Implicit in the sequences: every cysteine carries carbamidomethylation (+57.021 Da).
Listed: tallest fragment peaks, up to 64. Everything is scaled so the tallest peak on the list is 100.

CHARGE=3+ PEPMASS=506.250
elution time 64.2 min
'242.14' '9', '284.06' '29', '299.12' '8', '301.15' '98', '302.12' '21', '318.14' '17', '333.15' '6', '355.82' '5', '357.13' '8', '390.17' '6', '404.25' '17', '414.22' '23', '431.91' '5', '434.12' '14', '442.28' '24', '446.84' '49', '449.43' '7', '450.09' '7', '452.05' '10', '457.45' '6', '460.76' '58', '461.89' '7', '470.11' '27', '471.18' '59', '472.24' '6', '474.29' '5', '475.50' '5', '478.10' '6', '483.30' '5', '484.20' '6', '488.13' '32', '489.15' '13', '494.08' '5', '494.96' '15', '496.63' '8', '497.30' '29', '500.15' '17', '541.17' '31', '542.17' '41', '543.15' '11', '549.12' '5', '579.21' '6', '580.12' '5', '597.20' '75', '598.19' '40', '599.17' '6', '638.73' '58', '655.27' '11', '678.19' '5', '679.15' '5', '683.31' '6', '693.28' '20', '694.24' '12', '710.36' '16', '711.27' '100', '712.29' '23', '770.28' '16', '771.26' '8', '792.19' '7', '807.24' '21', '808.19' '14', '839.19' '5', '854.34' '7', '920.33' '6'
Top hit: KISW(+15.99)M(+15.99)EIYTGEK - 0.70
Observed mass: 1515.728 Da
Peak annotations:
* 242.14 = b2
* 299.12 = y5^2
* 301.15 = a3
* 333.15 = y3
* 355.82 = y6^2
* 404.25 = b6^2
* 434.12 = y4
* 460.76 = b7^2
* 500.15 = precursor-18^3
* 542.17 = b8^2
* 579.21 = y5-18
* 597.20 = y5
* 638.73 = y10^2
* 678.19 = b5
* 693.28 = y6-17
* 694.24 = y6-17 iso1
* 710.36 = y6
* 807.24 = b6
* 808.19 = b6 iso1
* 920.33 = b7

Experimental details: Species sampled: Escherichia coli. Digest: trypsin. Method used for fragmentation: CID. Fragments were measured at unit resolution, so match them within 0.5 m/z.